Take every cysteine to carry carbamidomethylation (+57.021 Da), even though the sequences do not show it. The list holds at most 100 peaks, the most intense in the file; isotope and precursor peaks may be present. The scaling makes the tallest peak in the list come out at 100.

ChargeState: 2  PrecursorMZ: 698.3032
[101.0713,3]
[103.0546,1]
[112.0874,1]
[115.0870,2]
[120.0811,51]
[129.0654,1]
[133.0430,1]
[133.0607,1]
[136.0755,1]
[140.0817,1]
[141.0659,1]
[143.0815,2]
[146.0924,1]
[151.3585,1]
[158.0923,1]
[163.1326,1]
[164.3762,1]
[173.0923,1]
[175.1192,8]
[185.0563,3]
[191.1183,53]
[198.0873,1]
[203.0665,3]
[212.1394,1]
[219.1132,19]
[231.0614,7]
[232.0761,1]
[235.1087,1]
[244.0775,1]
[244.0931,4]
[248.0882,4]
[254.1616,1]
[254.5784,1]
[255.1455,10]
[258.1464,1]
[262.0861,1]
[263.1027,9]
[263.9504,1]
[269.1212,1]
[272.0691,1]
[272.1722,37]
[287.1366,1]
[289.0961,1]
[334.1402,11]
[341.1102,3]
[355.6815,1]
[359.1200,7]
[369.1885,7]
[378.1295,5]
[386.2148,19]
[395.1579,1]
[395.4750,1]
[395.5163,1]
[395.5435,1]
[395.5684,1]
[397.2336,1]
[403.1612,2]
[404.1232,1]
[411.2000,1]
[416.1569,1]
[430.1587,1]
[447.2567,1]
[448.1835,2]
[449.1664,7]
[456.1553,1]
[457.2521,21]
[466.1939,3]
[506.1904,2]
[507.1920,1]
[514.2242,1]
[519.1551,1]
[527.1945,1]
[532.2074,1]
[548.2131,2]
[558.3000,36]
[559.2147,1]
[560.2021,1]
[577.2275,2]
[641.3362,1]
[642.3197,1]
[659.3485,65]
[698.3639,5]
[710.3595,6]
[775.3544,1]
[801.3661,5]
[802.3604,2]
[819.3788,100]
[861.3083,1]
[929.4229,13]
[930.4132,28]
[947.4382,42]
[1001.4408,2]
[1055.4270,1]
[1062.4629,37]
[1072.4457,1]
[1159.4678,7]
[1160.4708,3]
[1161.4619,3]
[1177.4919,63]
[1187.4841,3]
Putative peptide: AFDDQCTTANPR
Est. probability: 0.99
Next best: none
Modified residues: only the fixed ones | Formula: C56H86N18O22S | Theoretical neutral mass: 1394.5885 Da | Precursor mass error: +2.4 ppm | Bonds covered: 10 of 11 | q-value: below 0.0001 | From protein: Aldehyde-alcohol dehydrogenase (adhE, A0A0B7H3C5) | Location: 831-842 | Observed mass: 1394.592 Da
Peak identities: 819.38 is y7, 659.35 is y6, 1177.49 is y10, 191.12 is a2, 120.08 is imm F, 947.44 is y8, 272.17 is y2, 1062.46 is y9, 558.30 is y5, 930.41 is y8-17, 457.25 is y4, 219.11 is b2, 386.21 is y3, 929.42 is y8-18, 334.14 is b3, 255.15 is y2-17, 263.10 is int(FD), 175.12 is y1, 369.19 is y3-17, 359.12 is int(DDQ), 231.06 is int(DD), 449.17 is b4, 378.13 is int(FDD), 801.37 is y7-18, 244.09 is int(DQ), 101.07 is imm Q, 203.07 is int(DD-28), 506.19 is int(FDDQ), 577.23 is b5, 641.34 is y6-18, 254.16 is y2-18, 642.32 is y6-17, 519.16 is int(DDQC), 235.11 is int(FD-28), 112.09 is imm R-17, 244.08 is int(CT-18), 133.04 is imm C(cam), 173.09 is int(TA), 559.21 is b5-18, 404.12 is int(DQC), 262.09 is int(CT), 560.20 is b5-17, 287.14 is int(TAN), 289.10 is int(QC), 158.09 is y1-17, 507.19 is int(FDDQ) M+1

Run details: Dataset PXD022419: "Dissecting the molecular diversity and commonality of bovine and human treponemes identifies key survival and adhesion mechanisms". Sample conditions: organism: Treponema phagedenis; material: cell pellet. Peptides were generated by digestion with trypsin. For these measurements the instrument was Q Exactive.